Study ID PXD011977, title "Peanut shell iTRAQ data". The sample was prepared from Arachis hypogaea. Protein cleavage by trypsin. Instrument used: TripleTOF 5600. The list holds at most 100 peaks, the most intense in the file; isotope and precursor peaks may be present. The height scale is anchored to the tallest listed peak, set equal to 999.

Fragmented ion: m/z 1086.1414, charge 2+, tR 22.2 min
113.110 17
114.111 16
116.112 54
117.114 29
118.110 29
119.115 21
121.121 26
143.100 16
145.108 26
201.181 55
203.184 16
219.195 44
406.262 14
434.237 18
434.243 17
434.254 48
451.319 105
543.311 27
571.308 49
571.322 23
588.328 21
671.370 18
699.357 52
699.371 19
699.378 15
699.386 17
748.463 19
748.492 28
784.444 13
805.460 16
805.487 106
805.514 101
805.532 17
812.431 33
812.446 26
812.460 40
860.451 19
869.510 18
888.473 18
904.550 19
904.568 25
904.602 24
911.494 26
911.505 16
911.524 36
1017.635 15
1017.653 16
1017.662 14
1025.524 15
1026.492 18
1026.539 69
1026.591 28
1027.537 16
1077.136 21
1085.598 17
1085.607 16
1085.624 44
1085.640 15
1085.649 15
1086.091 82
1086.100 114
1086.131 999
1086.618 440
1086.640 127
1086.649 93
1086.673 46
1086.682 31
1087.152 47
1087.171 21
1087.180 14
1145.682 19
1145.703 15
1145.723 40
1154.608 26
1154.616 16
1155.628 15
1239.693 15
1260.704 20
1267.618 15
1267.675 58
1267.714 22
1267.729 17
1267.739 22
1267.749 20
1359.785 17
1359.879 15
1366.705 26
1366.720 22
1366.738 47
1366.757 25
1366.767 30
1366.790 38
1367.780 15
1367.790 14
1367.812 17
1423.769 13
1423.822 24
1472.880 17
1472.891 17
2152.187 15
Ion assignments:
451.319  y1
748.492  y4
805.514  y5
904.568  y6
1017.662  y7
1145.723  y8
1359.785  y10
1472.891  y11
869.510  y13^2
434.254  b1
571.308  b2
699.371  b3
812.460  b4
911.524  b5
1026.539  b6
1154.608  b7
1267.675  b8
1366.767  b9
1423.769  b10
406.262  a1
543.311  a2
671.370  a3
1239.693  a8
1077.136  p-18^2
1086.131  p^2
113.110  tag reporter
114.111  tag reporter
116.112  tag reporter
117.114  tag reporter
118.110  tag reporter
119.115  tag reporter
121.121  tag reporter
1027.537  b6 13C
1086.640  p^2 13C
1367.780  b9 13C
Peptide candidates:
1. [iTRAQ8plex]-EHQIVDQLVGPSLK[iTRAQ8plex], probability 0.99
Modified residues: an iTRAQ 8-plex tag on the N-terminus and an iTRAQ 8-plex tag on K14 | Chemical formula: C83[13C]14H163N25[15N]2O28 | Precursor mass error: +5.1 ppm | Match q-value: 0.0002 | Measured neutral mass: 2170.268 Da | Stretches of unproven order: P11-L13